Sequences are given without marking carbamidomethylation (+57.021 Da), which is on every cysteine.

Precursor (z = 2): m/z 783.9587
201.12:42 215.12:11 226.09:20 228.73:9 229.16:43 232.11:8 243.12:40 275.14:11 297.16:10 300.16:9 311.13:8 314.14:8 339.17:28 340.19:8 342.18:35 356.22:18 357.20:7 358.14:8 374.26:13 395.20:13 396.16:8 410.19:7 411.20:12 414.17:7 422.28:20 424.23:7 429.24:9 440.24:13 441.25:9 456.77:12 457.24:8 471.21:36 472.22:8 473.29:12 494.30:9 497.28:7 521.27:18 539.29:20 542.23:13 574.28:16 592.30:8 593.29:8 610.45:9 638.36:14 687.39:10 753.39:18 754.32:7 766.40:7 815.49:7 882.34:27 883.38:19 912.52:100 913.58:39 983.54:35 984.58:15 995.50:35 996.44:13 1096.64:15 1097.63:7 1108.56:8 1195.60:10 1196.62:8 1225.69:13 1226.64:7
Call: DIIELAPQITVVGAK [99%]
Modified residues: none
Elemental formula: C71H123N17O22
Matched intensity: 48%
Bond coverage: 11 of 14
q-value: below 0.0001
Protein: Flavin reductase-like, FMN-binding (Tery_0302, Q119P3)
Protein positions: 103-117
Taxon: Trichodesmium erythraeum
Neutral mass: 1565.903 Da
Residues the ladder does not order: D1-I2, G13-K15
Labelled peaks: 201.12 a2+ | 229.16 b2+ | 275.14 y3+ | 314.14 a3+ | 342.18 b3+ | 356.22 y4-H2O+ | 374.26 y4+ | 456.77 y9++ | 471.21 b4+ | 472.22 b4+ isotope | 473.29 y5+ | 574.28 y6+ | 687.39 y7+ | 815.49 y8+ | 912.52 y9+ | 913.58 y9+ isotope | 983.54 y10+ | 984.58 y10+ isotope | 1096.64 y11+ | 1097.63 y11+ isotope | 1225.69 y12+ | 1226.64 y12+ isotope

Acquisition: Sample from Trichodesmium erythraeum IMS101. Trichodesmium erythraeum IMS101 was grown under replete, iron-limited, phosphorus-limited and Fe/P co-limited conditions. Cell lines had been selected under 380 or 750 ppm CO2 for about 7 years. The study compares label-free proteomes across nutrient and CO2 treatments with three biological replicates each. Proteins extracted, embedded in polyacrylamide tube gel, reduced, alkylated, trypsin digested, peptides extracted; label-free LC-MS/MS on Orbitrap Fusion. For digestion, trypsin was used. MS/MS acquired on Orbitrap Fusion. Fragment m/z values are accurate only to about 0.5.